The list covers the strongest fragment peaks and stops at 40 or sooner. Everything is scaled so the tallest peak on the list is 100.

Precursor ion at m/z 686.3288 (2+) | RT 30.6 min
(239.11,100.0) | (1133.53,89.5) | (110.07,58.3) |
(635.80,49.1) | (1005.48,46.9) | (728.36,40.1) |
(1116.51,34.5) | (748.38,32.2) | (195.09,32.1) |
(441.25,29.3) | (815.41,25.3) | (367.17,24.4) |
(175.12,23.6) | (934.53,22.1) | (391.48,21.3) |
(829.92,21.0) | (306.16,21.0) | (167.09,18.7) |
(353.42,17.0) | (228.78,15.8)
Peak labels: immonium H (110.07), y1 (175.12), b2 (239.11), y2 (306.16), b3 (367.17), y10++ (635.80), y6 (748.38), y8 (1005.48), y9-NH3 (1116.51), y9 (1133.53)
Top hit: THQQENLQSMR
Confidence: 0.99
Modified residues: none
Elemental formula: C54H90N20O20S
Precursor mass error: +5.1 ppm
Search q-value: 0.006

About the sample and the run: Cleavage enzyme: trypsin. Fragmentation | HCD.